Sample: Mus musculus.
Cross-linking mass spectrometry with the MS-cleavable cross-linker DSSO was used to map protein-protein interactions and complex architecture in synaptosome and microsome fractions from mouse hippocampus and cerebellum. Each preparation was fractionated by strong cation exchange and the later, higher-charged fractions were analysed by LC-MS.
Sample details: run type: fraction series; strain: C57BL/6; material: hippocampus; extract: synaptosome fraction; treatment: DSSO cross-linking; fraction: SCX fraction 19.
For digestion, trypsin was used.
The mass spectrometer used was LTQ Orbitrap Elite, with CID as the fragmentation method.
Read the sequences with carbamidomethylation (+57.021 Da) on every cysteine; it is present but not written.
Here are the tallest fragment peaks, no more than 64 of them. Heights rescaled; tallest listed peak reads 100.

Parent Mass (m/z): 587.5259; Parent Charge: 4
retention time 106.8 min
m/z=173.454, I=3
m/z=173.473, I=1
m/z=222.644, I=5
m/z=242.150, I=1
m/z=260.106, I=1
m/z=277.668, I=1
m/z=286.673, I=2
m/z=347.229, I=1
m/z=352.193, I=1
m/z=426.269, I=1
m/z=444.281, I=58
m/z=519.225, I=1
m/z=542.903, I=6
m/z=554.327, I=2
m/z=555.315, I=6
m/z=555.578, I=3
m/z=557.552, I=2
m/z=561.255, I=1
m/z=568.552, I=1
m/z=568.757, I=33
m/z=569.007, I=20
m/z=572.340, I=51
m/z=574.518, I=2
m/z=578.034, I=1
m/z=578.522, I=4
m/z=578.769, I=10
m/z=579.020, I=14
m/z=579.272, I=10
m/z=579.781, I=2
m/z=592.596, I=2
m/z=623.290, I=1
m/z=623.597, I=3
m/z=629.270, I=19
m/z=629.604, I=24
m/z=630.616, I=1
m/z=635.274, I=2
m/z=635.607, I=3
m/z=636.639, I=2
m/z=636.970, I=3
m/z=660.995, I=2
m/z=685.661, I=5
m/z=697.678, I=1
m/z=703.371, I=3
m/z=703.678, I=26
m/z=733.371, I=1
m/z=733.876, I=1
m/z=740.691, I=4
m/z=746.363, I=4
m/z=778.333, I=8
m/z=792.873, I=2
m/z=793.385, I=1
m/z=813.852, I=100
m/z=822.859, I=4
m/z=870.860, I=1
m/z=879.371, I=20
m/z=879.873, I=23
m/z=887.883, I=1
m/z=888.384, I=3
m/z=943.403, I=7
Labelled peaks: 813.852 (b13-H2O++); 444.281 (y4); 572.340 (y5); 879.873 (b14-NH3++); 879.371 (b14-H2O++); 778.333 (b12-H2O++); 943.403 (b15-H2O++); 555.315 (y5-NH3); 685.661 (y17+++); 222.644 (y4++); 822.859 (b13++); 635.607 (b15+++ isotope); 636.970 (y16+++ isotope); 888.384 (b14++); 635.274 (b15+++); 636.639 (y16+++); 286.673 (y5++); 554.327 (y5-H2O); 352.193 (y6++); 260.106 (int MQ); 277.668 (y5-H2O++); 347.229 (y3); 426.269 (y4-H2O)
Best match: EYFDYVREHYGNAMQPSIK, probability 90%
Modifications: none | Calculated mass: 2346.0739 Da | Bond coverage: 6 of 18 | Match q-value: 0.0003 | Taxon: Mus musculus | Neutral mass: 2346.074 Da | Stretches of unproven order: E1-Y2, D4-A13, S17-K19